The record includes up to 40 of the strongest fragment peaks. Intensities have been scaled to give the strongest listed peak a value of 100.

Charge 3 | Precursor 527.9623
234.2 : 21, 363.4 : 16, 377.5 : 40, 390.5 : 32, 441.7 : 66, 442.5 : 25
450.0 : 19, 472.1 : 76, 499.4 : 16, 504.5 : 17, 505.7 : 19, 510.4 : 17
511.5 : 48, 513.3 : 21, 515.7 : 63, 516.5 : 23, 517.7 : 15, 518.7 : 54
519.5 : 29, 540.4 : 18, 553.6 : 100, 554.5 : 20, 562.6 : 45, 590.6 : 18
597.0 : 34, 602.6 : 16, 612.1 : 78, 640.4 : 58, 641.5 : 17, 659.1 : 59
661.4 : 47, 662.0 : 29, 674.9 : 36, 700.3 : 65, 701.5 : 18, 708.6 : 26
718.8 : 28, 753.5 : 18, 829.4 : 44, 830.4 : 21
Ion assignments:
234.2,y2
377.5,b7^2+
390.5,y4
441.7,b8^2+
472.1,y8^2+
515.7,b9^2+
553.6,y5
554.5,y5 iso1
597.0,b10^2+
640.4,b6
641.5,b6 iso1
662.0,y12^2+
674.9,b12^2+
700.3,y6
701.5,y6 iso1
718.8,b13^2+
753.5,b7
829.4,y7
830.4,y7 iso1
Sequences that fit:
* MKIPAVLEFYGVSK - 99%
PTMs: none
Elemental formula: C75H120N16O19S
Theoretical neutral mass: 1580.8636 Da
Mass error: +0.9 ppm
Neutral mass: 1580.865 Da
Order taken from the database: M1-K2, I3-V6, G11-V12

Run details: Species in the dataset: Bathymodiolus thermophilus and Bathymodiolus azoricus. Sample details: material: gill tissue. Protease for the digest: trypsin. Expect fragment mass errors of up to 0.5 m/z.